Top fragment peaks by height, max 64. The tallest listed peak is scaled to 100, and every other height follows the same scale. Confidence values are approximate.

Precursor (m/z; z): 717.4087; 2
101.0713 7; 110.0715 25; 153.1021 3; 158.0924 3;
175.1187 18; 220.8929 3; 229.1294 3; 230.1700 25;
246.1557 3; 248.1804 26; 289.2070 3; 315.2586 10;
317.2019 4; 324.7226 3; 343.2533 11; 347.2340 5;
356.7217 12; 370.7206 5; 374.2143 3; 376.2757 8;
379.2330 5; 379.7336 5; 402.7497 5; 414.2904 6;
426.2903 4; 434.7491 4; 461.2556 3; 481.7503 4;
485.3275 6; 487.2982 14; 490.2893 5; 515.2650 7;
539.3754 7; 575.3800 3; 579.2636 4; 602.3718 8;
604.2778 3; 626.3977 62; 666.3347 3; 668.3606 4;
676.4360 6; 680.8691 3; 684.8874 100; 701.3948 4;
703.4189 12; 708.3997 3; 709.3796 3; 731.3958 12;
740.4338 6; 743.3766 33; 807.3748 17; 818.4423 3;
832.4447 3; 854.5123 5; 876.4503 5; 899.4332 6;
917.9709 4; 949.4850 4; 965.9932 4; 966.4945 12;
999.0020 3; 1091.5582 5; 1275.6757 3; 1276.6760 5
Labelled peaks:
y1 376.28
y3 602.37
y4 703.42
y5 818.44
y6 949.49
y8 1091.56
b1 343.25
b2 414.29
b3 485.33
b5 731.40
b6 832.44
a1 315.26
precursor-H2O++ 708.40
whole tag 230.17
Possible peptides:
1. [TMT6plex]-LAAMDTPEK[TMT6plex] - confident, 99%
Molecular formula: C57[13C]8H110N12[15N]2O19S | Precursor error: +1.9 ppm | Cleavages seen: 7 of 8 | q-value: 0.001

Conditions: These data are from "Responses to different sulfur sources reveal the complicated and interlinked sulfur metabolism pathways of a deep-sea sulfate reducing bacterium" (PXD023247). The sample under study is from Oceanidesulfovibrio marinus. Sample details: run type: fraction series; strain: CS1; material: cells. Digested with trypsin. Note that the data were acquired on Q Exactive Plus with HCD fragmentation.